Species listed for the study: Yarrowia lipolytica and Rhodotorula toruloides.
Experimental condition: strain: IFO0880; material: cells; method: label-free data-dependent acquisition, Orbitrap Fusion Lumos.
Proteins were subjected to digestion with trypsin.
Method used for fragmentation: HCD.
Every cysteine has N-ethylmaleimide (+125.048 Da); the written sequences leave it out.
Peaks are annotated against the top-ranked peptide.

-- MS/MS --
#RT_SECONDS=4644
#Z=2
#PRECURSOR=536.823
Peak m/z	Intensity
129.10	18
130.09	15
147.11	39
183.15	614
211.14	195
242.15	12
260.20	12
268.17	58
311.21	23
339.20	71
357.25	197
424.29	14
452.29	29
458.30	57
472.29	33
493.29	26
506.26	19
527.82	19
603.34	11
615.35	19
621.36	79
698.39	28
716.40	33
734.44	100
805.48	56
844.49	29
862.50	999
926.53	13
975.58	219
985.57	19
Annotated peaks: 129.10 [y1-H2O] | 130.09 [y1-NH3] | 147.11 [y1] | 183.15 [a2] | 211.14 [b2] | 242.15 [int(IGA)] | 260.20 [y2] | 268.17 [b3] | 311.21 [a4] | 339.20 [b4] | 357.25 [y3] | 424.29 [a5] | 452.29 [b5] | 458.30 [y4] | 527.82 [precursor-H2O++] | 615.35 [b6] | 621.36 [y5] | 698.39 [b7-H2O] | 716.40 [b7] | 734.44 [y6] | 805.48 [y7] | 844.49 [y8-H2O] | 862.50 [y8] | 926.53 [b9] | 975.58 [y9]
What it could be:
- PIGALYTPLK: 99%
Elemental formula: C52H85N11O13
Theoretical neutral mass: 1071.6328 Da
Share of listed intensity explained: 96%
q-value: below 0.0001
Neutral mass: 1071.631 Da
Order not fixed by the main ion series: none